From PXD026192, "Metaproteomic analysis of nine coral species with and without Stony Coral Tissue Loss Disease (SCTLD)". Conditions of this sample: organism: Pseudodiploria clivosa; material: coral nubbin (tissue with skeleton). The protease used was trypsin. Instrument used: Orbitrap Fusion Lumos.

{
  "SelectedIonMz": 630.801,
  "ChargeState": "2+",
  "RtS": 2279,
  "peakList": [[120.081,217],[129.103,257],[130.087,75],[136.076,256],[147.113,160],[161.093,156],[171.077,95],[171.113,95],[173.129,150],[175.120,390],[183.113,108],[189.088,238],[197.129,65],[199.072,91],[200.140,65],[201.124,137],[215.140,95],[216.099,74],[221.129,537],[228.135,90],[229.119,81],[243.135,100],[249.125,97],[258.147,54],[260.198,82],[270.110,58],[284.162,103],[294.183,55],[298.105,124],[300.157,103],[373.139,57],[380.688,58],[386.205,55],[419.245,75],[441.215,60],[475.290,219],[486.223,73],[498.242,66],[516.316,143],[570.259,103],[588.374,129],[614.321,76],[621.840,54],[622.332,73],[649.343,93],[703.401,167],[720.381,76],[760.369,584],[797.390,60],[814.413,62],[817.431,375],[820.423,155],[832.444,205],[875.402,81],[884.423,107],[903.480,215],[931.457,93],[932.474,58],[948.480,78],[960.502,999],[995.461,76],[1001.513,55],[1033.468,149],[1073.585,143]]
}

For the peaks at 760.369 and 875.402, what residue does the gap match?
Difference 115.033, in line with aspartate (D) (residue mass 115.027).

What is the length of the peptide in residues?
11 residues long.

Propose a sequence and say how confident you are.
LNGTDPEDMIR, 0.98

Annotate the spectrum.
y1: 175.12
a2: 200.14
b2: 228.14
y6++: 380.69
b4: 386.21
y3: 419.25
y6: 760.37
y7: 875.40
y9: 1033.47